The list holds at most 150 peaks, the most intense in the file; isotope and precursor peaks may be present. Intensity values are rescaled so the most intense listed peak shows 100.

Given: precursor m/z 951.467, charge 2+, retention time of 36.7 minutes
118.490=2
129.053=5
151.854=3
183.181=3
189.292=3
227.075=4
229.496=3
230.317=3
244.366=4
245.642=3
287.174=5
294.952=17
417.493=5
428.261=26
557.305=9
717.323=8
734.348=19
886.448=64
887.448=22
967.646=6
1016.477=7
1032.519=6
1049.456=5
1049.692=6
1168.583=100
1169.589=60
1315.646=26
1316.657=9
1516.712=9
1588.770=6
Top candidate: GSGIASNFPGQPTMEPVGR [0.90]
Modified residues: none; Elemental formula: C81H128N24O27S; Calculated monoisotopic mass: 1900.9101 Da; Matched intensity: 80%; Source protein: Protein FAM9A (FAM9A, Q8IZU1); Taxon: Homo sapiens
Peak labels: 428.261 y4+; 557.305 y5+; 717.323 b8-NH3+; 734.348 b8+; 886.448 y8+; 887.448 y8+ iso1; 1016.477 b11+; 1168.583 y11+; 1169.589 y11+ iso1; 1315.646 y12+; 1316.657 y12+ iso1; 1516.712 y14+

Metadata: In terms of species, the sample is from Homo sapiens. Acquired with HCD fragmentation.